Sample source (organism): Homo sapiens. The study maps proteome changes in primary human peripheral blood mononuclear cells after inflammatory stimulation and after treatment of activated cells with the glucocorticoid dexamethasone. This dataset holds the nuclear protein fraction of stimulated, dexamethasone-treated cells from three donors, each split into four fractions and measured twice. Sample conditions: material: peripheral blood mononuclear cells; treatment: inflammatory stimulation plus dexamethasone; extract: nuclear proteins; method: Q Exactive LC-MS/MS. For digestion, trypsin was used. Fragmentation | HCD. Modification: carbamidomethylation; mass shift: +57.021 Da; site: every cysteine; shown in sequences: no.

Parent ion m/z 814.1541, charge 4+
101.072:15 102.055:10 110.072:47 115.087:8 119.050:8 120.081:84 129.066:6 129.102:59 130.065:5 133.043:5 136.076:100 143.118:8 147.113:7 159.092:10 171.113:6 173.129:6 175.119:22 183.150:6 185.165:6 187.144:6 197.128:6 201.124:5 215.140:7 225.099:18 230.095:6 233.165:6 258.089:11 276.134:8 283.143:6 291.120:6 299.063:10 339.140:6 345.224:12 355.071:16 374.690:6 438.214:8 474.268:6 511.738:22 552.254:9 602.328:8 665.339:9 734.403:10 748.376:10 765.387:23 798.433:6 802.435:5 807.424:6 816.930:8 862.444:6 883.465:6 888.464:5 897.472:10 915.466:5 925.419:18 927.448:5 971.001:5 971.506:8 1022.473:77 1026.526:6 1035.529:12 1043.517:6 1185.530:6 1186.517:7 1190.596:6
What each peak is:
175.12 y1
345.22 y3
474.27 y4
602.33 y5
765.39 y6
925.42 y7
1022.47 y8
511.74 y8^2
1185.53 y9
225.10 b2
339.14 b3
438.21 b4
552.25 b5
665.34 b6
1026.53 b9
734.40 b13^2
897.47 b15^2
971.00 b16^2
927.45 b22^3
748.38 b7-H2O
374.69 b7-H2O^2
862.44 b8-NH3
807.42 b14-NH3^2
888.46 b15-H2O^2
143.12 internal GL-CO
171.11 internal GL
187.14 internal LT-CO
197.13 internal LT-H2O
215.14 internal LT
230.10 internal PC-CO
258.09 internal PC
276.13 internal FQ
101.07 immonium Q
102.06 immonium E
110.07 immonium H
120.08 immonium F
133.04 immonium C(cam)
136.08 immonium Y
971.51 b16^2 iso1
Possible sequences:
1) HSNVNLTIFTARLYYFQYPCYQEGLR: secure
Mods: only the fixed ones | Formula: C150H217N39O41S | Theoretical neutral mass: 3252.5815 Da | Precursor mass error: +1.8 ppm | From protein: DNA dC->dU-editing enzyme APOBEC-3C (APOBEC3C, Q9NRW3) | Protein positions: 111-136 | Observed mass: 3252.587 Da | Order taken from the database: H1-S2, T7-F9, T10-L13, G24-L25